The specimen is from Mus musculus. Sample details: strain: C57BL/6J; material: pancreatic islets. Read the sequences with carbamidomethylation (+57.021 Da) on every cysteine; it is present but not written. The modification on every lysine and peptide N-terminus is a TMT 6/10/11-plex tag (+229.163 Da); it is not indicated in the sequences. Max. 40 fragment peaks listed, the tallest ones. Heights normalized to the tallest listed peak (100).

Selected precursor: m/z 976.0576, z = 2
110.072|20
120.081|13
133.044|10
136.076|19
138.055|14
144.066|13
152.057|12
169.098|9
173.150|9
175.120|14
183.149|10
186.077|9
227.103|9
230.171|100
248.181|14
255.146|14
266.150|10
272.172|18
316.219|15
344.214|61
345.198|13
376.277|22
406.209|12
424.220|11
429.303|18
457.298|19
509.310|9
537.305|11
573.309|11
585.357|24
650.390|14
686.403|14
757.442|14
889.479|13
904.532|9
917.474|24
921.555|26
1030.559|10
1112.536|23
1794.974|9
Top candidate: NIQTACLPPAGTILPR
Confidence: firm, 99%
Molecular formula: C83[13C]4H148N23[15N]O24S
Theoretical neutral mass: 1950.0924 Da
Share of listed intensity explained: 65%
Cleavages seen: 9 of 15
Organism: Mus musculus
Neutral mass: 1950.101 Da
Peak identities: 230.171 is intact tag | 344.214 is b1 | 921.555 is y9 | 917.474 is b6 | 585.357 is b3 | 457.298 is b2 | 429.303 is a2 | 272.172 is y2 | 316.219 is a1 | 255.146 is y2-NH3 | 757.442 is b5 | 686.403 is b4 | 175.120 is y1 | 889.479 is a6 | 537.305 is int. PPAGTI | 424.220 is int. PPAGT | 133.044 is Imm-C(cam) | 1030.559 is b7 | 266.150 is int. PPA | 904.532 is y9-NH3 | 169.098 is int. PA | 509.310 is y10-NH3²⁺